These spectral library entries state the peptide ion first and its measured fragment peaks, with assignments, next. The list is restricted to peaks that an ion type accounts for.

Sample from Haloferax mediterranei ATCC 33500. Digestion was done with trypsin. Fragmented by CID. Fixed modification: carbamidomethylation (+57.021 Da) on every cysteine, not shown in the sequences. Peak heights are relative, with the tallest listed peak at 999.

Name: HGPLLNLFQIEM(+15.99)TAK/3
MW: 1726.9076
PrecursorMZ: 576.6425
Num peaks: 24
70.064 73 imm. P
84.080 40 imm. K-NH3
86.095 999 imm. L/I
87.055 211 imm. N
101.069 152 imm. Q
120.080 608 imm. F
147.115 92 y1
228.136 59 internal-LN
259.655 69 b5 2+
316.677 53 b6 2+
373.222 85 b7 2+
405.224 205 b4
518.306 161 b5
531.281 60 y5-CH4SO
570.960 58 precursor-NH3 3+
595.276 148 y5
632.352 291 b6
662.342 40 y11 2+
708.356 222 y6
745.435 234 b7
772.417 50 y7-CH4SO
819.389 81 y7-NH3
836.422 219 y7
983.490 53 y8
Reliability: confident

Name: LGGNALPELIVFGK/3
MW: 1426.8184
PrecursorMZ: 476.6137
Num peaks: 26
70.064 191 imm. P
86.096 999 imm. L/I
129.101 66 y1-H2O
130.089 26 y1-NH3
143.120 51 a2
199.106 32 internal-PE-CO
204.130 38 y2
227.104 109 internal-PE
227.174 36 internal-LI
228.133 30 b3
342.179 41 b4
351.203 85 y3
385.220 137 a5
396.189 63 b5-NH3
413.213 337 b5
450.272 106 y4
451.775 195 y8 2+
498.302 77 a6
509.273 68 b6-NH3
526.290 48 b6
552.339 38 internal-PELIV
563.356 80 y5
676.431 88 y6
805.483 55 y7
865.470 31 b9
902.533 133 y8
Reliability: confident